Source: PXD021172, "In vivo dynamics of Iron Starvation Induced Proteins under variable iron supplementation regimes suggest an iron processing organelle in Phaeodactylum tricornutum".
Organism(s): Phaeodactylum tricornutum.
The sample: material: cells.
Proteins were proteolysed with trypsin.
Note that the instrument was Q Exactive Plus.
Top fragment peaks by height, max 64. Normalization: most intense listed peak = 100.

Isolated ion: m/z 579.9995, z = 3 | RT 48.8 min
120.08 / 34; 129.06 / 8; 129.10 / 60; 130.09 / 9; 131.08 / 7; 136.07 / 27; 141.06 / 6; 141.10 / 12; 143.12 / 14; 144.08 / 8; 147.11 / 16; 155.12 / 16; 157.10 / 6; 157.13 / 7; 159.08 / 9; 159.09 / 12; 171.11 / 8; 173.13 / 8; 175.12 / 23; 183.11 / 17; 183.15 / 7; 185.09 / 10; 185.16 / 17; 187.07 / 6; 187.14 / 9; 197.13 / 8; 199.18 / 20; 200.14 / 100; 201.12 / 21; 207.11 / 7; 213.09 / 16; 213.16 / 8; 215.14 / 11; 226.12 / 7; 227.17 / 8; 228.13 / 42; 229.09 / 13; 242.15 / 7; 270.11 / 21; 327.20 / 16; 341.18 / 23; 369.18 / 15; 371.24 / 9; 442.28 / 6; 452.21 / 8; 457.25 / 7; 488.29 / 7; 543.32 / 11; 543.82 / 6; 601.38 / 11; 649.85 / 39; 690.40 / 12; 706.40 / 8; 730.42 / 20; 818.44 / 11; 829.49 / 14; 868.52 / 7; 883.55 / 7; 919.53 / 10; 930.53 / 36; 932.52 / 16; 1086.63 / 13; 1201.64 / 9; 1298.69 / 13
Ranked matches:
  NIVIPDGVTVEINARK, probability 0.99
Elemental formula: C76H132N22O24
Calculated monoisotopic mass: 1736.9785 Da
Precursor mass error: -1.0 ppm
Share of listed intensity explained: 47%
Bond coverage: 11 of 15
From protein: Large ribosomal subunit protein uL6 alpha-beta domain-containing protein (PHATRDRAFT_19025, B7FUB2)
Observed mass: 1736.977 Da
Order taken from the database: N1-I2, G7-V8, N13-R15
Peak labels:
129.10	y(1)-H2O+
130.09	y(1)-NH3+
147.11	y(1)+
200.14	a(2)+
228.13	b(2)+
270.11	internal PDG
327.20	b(3)+
369.18	internal PDGV
457.25	y(8)-NH3++
488.29	y(4)+
543.82	y(10)++
601.38	y(5)+
649.85	y(12)++
706.40	y(13)++
730.42	y(6)+
829.49	y(7)+
930.53	y(8)+
1086.63	y(10)+
1201.64	y(11)+
1298.69	y(12)+